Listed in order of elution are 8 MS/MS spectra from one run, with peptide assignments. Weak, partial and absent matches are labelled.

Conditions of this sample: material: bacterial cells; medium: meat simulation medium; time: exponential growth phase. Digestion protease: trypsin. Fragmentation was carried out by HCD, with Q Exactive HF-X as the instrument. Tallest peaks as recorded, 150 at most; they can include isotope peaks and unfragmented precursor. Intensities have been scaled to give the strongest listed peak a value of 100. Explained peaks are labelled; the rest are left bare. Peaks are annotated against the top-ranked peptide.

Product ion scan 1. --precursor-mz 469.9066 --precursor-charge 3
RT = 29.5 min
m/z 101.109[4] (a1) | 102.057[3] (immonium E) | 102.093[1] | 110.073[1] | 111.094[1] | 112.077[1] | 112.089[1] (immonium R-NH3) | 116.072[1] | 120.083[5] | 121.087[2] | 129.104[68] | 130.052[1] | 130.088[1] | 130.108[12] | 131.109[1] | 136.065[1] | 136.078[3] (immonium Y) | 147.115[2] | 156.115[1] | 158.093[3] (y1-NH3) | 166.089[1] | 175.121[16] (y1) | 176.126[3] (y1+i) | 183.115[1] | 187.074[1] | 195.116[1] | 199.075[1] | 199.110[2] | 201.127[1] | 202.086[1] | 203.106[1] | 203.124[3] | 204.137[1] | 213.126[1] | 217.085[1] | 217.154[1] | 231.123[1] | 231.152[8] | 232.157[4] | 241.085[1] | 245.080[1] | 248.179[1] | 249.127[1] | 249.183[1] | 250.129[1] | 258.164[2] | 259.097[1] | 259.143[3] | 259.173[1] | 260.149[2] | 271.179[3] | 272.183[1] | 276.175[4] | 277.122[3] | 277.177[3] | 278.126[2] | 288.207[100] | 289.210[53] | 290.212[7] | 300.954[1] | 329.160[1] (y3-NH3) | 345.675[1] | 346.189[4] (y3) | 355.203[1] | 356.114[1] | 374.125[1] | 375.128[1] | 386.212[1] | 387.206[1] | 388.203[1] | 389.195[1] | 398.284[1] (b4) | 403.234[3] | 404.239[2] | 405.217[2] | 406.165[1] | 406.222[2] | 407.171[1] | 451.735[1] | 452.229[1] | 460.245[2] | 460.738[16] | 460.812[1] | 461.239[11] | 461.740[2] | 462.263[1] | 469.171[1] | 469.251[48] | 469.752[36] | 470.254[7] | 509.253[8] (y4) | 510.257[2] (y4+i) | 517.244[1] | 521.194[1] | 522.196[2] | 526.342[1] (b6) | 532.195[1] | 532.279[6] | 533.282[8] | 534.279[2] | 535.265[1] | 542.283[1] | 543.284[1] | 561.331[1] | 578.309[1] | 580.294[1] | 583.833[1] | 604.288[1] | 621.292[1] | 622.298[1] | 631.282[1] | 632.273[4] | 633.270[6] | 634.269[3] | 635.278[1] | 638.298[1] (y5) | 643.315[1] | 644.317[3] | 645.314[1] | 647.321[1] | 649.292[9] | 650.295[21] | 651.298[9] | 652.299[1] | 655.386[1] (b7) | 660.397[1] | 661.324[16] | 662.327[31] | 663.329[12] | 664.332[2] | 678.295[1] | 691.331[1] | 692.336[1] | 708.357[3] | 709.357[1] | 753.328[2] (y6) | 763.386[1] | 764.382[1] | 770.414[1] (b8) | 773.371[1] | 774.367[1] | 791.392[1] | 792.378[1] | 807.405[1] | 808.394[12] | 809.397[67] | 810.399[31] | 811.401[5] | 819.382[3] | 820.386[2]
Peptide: KLGVAGEN(+0.98)EYNGR
Estimated confidence: 75%
Competing matches: anything else - 25%
Measured neutral mass: 1406.698 Da

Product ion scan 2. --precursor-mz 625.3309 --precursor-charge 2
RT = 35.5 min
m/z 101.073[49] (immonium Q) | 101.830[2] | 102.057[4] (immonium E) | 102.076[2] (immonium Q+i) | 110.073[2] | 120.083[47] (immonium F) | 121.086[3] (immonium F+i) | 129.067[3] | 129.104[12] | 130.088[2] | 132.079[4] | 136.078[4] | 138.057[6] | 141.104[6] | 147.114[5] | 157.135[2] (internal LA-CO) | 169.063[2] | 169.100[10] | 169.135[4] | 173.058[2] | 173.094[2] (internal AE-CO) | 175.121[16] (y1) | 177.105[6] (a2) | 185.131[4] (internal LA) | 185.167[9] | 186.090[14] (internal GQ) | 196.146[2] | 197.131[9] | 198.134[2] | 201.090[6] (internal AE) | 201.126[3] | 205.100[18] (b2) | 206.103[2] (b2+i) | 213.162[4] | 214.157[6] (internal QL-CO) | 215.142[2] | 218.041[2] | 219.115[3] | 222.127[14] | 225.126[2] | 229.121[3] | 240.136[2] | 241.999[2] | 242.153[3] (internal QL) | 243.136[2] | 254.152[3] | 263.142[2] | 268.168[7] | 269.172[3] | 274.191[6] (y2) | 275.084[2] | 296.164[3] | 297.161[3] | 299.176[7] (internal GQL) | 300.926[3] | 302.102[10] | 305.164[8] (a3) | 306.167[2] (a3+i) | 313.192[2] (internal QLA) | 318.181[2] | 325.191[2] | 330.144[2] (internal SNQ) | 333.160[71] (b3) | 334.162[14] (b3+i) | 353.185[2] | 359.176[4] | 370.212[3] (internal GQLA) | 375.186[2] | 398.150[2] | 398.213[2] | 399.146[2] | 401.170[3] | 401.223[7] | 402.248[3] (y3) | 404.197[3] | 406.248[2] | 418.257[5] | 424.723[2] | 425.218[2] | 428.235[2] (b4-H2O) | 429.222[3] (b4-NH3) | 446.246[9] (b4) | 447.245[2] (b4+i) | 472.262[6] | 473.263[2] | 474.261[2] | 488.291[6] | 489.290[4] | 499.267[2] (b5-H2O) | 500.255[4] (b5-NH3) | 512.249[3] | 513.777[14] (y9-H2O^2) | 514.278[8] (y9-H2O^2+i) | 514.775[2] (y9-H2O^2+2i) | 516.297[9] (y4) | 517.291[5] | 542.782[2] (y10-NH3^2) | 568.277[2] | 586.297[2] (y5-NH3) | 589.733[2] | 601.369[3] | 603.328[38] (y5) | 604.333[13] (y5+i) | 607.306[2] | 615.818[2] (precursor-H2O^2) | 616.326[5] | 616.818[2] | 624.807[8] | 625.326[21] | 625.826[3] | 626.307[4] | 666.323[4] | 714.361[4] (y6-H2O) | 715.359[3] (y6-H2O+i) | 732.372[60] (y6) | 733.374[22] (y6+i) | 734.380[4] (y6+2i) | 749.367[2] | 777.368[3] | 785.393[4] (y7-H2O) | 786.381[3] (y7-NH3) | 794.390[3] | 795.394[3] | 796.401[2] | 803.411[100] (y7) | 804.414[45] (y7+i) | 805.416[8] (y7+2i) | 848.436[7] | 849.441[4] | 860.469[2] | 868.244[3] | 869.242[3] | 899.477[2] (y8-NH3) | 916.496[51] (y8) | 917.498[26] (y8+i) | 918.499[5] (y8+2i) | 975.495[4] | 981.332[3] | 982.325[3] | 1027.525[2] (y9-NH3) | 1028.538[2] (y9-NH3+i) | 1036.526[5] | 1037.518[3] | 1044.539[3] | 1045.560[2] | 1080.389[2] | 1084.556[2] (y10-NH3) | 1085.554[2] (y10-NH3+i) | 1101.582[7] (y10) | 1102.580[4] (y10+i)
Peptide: FGQLAESNQVR with an M+1 precursor
Estimated confidence: 99%
Competing matches: none
Bond coverage: 10 of 10
Measured neutral mass: 1248.647 Da (M+1 peak)
Stretches of unproven order: none

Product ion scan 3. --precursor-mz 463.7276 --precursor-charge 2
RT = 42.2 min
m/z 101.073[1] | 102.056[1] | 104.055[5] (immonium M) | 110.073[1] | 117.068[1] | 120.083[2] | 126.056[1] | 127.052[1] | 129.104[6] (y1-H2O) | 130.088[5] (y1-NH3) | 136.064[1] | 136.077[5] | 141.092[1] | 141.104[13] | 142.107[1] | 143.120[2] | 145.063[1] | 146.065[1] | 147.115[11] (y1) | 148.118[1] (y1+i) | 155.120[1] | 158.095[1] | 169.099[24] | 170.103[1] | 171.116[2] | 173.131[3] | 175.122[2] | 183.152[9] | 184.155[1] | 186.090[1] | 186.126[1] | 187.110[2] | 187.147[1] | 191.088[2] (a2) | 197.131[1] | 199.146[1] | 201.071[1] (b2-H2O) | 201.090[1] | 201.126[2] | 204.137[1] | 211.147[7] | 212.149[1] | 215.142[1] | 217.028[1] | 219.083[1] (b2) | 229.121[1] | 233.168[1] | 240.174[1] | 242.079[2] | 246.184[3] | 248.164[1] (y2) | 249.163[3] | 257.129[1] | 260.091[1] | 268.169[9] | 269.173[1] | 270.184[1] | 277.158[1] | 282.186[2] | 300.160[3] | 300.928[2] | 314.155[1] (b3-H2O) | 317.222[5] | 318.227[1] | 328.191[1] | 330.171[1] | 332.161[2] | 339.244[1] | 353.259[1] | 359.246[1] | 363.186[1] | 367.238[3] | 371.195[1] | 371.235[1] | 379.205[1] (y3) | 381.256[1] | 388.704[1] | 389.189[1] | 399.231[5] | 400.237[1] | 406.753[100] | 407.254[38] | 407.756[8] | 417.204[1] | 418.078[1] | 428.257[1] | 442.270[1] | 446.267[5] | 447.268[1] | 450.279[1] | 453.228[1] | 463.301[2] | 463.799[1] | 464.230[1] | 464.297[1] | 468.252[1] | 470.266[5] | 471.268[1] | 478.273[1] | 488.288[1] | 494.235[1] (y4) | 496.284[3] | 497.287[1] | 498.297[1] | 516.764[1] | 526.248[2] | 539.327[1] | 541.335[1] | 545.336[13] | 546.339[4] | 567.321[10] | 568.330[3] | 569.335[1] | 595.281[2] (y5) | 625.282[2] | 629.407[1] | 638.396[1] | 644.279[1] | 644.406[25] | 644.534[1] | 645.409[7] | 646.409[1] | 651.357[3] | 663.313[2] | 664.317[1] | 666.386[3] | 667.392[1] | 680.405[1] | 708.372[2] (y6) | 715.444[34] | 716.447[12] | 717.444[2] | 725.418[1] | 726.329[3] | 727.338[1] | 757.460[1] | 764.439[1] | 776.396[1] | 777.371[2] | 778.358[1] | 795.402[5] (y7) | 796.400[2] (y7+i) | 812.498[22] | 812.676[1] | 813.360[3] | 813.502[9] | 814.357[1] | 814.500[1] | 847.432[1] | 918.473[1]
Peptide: MSLTDMTK
Estimated confidence: 90%
Competing matches: none
Bond coverage: 7 of 7
Measured neutral mass: 925.441 Da
Stretches of unproven order: none

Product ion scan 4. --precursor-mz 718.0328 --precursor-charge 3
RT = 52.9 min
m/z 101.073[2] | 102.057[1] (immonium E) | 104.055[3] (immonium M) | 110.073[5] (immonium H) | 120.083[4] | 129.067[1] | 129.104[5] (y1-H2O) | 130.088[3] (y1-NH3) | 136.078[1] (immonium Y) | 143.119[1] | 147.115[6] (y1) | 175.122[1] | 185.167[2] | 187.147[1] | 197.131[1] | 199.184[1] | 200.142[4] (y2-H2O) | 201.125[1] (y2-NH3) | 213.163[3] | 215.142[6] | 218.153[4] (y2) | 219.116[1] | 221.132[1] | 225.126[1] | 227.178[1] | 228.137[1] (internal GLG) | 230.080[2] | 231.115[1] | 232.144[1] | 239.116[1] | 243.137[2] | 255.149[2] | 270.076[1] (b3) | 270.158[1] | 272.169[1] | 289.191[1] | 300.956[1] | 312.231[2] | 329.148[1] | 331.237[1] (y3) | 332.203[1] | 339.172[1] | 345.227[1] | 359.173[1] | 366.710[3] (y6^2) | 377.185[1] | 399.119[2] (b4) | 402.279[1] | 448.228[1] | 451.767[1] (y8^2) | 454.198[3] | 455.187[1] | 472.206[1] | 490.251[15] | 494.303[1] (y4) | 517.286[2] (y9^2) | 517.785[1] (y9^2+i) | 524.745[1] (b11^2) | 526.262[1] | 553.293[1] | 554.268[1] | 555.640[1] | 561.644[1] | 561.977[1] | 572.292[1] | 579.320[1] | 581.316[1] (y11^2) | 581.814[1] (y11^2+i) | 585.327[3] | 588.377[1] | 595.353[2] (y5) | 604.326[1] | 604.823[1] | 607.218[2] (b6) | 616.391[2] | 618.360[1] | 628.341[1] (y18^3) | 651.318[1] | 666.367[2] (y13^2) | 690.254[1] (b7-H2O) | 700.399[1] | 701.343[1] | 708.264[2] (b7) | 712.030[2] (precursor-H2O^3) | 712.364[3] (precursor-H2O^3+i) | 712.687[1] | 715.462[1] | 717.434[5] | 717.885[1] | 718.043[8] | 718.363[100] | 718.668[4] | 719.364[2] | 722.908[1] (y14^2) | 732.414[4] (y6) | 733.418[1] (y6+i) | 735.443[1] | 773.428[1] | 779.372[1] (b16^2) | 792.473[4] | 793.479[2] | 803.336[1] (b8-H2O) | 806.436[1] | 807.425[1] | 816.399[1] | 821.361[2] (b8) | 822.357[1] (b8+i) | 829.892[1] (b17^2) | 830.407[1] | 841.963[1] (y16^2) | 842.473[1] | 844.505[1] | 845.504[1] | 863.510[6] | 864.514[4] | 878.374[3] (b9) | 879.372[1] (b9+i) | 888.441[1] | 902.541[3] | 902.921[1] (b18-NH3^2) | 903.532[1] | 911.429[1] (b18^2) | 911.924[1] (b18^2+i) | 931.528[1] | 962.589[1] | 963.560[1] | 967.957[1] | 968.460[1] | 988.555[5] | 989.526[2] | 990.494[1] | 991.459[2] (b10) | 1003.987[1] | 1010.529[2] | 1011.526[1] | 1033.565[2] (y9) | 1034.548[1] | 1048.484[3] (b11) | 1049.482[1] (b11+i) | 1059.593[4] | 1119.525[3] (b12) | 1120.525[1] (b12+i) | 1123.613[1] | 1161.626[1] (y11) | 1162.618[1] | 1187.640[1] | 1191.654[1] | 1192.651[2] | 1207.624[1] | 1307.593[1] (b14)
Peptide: GN(-17.03)DEAHTIGLGAMGLHTYLAK
Estimated confidence: 70%
Competing matches: anything else - 30%
Measured neutral mass: 2151.077 Da

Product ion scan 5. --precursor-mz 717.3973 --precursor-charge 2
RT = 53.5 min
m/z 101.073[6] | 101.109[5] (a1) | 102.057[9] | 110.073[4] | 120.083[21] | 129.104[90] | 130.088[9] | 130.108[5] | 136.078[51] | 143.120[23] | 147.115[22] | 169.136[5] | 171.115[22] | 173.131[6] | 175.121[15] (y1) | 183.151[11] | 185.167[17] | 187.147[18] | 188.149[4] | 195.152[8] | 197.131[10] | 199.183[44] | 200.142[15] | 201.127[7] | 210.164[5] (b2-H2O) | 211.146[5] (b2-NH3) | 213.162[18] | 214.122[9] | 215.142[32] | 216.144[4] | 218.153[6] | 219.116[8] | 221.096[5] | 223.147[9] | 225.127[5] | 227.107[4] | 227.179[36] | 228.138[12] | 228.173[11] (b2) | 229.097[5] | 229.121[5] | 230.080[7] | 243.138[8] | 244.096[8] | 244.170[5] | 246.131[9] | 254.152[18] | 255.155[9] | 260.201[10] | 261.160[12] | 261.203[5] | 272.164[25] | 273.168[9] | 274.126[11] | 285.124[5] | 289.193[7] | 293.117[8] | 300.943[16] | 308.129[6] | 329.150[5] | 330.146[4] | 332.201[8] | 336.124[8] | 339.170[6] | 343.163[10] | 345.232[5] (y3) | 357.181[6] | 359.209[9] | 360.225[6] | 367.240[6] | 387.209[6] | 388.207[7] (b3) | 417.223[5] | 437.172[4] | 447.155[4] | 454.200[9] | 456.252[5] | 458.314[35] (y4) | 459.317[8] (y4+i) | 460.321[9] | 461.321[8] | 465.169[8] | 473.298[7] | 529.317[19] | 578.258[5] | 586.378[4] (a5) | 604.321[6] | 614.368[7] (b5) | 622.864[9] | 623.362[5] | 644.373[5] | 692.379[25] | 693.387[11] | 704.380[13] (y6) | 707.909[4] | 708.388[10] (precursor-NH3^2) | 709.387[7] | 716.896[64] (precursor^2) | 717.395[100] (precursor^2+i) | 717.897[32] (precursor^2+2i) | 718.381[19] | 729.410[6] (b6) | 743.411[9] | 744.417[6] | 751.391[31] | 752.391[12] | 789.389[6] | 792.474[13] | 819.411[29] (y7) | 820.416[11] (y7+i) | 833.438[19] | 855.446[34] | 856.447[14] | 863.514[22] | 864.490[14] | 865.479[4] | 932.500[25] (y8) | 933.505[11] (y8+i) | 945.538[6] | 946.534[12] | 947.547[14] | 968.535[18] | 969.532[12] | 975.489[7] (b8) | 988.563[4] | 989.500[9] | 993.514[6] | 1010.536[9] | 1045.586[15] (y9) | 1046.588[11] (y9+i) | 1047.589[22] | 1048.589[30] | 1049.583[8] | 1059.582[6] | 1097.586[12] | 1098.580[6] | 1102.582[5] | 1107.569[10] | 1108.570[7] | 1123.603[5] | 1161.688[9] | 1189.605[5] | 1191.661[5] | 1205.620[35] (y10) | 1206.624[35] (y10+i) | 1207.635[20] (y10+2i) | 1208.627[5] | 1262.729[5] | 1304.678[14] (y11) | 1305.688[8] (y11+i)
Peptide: KVC(+57.02)LIDMDIGLR with an M+1 precursor
Estimated confidence: 99%
Competing matches: none
Bond coverage: 9 of 11
Measured neutral mass: 1432.780 Da (M+1 peak)
Stretches of unproven order: M7-D8, G10-L11

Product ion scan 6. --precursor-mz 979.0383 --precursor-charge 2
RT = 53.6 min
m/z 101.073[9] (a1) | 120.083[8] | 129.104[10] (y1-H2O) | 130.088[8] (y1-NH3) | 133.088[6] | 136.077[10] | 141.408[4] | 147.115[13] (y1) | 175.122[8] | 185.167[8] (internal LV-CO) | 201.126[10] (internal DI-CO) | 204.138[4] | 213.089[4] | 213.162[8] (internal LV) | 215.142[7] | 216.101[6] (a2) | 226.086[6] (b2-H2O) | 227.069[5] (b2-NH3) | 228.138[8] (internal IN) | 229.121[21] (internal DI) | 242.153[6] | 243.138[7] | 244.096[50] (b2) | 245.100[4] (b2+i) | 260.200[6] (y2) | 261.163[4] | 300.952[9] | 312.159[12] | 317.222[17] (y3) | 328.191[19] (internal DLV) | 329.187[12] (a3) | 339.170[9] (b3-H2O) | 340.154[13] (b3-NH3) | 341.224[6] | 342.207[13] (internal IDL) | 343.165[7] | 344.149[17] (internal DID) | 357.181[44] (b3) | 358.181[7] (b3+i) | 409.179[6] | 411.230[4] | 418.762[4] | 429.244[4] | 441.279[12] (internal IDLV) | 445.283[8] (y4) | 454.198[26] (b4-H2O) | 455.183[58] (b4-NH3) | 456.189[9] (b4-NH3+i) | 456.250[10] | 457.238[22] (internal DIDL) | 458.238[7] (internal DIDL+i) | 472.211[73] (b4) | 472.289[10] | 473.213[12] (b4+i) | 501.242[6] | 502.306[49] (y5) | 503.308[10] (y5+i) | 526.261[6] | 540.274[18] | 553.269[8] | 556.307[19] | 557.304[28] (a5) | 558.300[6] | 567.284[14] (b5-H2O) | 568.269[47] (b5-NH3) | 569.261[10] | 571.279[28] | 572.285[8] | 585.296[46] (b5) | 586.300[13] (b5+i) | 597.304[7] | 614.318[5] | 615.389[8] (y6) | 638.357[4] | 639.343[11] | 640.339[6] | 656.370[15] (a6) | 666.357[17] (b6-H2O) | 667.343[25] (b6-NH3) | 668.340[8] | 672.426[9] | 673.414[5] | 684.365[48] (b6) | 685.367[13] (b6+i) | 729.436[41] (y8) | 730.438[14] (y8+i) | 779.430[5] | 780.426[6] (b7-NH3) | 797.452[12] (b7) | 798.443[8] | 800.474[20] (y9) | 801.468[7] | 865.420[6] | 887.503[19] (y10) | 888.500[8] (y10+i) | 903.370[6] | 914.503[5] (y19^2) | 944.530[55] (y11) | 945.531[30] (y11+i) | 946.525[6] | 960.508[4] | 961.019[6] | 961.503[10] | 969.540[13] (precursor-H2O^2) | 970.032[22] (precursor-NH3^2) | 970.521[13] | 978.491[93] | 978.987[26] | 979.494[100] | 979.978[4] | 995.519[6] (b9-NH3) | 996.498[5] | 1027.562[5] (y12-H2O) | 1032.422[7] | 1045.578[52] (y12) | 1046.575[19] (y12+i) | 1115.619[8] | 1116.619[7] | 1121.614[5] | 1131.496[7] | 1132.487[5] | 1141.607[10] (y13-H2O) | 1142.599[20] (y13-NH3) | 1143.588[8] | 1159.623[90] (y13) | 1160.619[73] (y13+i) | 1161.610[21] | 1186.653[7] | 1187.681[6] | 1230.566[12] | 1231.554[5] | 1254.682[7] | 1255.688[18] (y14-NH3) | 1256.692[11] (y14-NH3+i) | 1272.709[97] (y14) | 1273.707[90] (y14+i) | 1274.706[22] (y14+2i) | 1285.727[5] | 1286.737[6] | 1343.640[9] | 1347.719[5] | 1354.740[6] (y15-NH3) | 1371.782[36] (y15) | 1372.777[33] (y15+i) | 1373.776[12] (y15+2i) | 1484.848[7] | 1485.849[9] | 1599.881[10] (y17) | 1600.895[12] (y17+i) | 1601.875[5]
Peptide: QDIDLVINTGSAGGIGQGLK with an M+1 precursor
Estimated confidence: 99%
Competing matches: none
Bond coverage: 18 of 19
Measured neutral mass: 1956.062 Da (M+1 peak)
Stretches of unproven order: none

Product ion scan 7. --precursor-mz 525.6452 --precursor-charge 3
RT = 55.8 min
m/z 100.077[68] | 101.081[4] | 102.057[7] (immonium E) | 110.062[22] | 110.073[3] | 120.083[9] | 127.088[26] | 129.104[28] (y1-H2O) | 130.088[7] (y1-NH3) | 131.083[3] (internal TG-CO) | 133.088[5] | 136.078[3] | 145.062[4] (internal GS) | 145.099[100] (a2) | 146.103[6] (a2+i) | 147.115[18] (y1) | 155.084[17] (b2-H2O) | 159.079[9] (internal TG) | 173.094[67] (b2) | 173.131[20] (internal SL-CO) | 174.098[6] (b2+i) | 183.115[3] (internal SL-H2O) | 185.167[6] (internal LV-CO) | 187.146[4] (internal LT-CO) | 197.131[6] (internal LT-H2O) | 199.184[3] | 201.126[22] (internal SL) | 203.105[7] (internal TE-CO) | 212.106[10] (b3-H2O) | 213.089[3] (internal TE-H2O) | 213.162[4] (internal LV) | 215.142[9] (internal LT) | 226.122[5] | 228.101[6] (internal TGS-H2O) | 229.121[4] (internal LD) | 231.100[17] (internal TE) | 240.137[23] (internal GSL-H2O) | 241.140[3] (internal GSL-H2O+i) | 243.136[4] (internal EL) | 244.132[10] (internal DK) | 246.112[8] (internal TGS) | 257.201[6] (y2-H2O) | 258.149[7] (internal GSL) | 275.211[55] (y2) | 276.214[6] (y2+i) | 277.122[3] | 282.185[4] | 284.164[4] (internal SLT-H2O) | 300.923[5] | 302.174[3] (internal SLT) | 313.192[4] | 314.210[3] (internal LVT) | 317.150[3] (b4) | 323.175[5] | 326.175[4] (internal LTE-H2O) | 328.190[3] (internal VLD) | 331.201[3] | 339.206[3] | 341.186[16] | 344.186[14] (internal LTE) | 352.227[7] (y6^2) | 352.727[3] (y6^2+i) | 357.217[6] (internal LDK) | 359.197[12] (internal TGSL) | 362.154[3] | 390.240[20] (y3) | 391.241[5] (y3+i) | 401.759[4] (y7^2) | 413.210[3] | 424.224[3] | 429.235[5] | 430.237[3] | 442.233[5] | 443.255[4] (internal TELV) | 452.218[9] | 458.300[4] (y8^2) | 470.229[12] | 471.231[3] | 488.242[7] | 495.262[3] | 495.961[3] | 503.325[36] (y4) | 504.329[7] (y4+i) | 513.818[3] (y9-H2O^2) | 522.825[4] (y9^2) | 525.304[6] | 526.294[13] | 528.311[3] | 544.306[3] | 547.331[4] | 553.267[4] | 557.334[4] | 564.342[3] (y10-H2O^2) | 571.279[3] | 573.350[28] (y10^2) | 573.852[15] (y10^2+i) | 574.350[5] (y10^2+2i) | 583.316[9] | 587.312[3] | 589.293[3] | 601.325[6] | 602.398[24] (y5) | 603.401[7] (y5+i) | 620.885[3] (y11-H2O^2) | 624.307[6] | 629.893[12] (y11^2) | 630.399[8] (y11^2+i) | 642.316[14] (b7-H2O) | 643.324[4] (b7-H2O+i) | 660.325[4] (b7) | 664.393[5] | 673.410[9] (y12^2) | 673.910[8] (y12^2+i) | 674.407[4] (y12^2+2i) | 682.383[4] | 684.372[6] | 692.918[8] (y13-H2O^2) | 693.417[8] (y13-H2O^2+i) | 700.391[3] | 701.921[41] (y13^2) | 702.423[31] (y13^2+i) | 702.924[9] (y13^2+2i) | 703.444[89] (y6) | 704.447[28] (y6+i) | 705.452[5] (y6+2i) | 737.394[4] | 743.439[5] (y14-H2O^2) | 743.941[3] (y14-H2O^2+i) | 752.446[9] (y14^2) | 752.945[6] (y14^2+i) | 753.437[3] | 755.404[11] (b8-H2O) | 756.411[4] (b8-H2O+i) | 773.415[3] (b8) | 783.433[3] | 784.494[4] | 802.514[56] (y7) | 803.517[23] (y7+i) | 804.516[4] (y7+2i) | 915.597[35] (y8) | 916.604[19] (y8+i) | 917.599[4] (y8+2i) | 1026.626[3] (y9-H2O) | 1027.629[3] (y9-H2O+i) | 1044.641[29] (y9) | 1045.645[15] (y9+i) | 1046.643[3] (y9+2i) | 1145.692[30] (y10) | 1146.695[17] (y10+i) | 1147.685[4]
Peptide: ATGSLTELVTVLDKK
Estimated confidence: 99%
Competing matches: none
Bond coverage: 14 of 14
Measured neutral mass: 1573.914 Da
Stretches of unproven order: none

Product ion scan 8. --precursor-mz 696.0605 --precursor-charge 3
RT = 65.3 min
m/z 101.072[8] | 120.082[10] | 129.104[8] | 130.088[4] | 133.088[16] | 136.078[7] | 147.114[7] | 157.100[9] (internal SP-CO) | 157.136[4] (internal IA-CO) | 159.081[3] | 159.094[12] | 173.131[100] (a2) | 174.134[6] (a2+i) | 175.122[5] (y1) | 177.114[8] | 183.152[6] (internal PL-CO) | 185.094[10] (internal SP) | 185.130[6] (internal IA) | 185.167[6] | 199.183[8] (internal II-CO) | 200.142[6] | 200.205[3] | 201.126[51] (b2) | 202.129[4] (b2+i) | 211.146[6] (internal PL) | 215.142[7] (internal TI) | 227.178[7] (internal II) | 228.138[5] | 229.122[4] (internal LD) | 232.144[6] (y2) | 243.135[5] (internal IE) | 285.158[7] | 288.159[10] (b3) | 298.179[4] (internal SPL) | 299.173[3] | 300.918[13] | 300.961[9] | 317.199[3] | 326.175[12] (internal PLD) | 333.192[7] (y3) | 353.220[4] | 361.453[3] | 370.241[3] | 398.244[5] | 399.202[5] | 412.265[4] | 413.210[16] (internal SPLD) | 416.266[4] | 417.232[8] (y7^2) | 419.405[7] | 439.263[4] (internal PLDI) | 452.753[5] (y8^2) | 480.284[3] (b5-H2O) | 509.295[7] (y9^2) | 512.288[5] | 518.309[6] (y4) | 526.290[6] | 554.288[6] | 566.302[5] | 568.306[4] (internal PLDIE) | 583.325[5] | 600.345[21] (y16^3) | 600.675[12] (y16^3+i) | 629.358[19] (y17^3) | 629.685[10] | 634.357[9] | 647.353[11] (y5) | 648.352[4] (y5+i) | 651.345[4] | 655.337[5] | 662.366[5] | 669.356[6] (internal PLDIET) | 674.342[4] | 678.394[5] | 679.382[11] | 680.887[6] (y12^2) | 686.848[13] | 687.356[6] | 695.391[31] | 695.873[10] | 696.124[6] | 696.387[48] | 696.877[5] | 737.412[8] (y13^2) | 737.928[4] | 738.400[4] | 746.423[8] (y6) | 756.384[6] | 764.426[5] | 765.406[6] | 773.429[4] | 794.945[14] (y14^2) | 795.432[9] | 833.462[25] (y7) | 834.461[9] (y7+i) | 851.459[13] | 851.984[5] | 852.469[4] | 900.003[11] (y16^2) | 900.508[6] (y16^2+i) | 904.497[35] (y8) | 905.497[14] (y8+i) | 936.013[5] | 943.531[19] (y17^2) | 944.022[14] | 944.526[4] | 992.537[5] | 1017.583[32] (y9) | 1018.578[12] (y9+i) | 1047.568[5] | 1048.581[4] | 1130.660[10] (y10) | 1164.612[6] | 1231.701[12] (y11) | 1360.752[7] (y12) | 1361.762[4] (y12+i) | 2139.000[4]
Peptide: TVSPLDIETIIASVEK(+57.02)TGR
Estimated confidence: 90%
Competing matches: none
Bond coverage: 16 of 18
Measured neutral mass: 2085.160 Da
Stretches of unproven order: T1-V2, P4-L5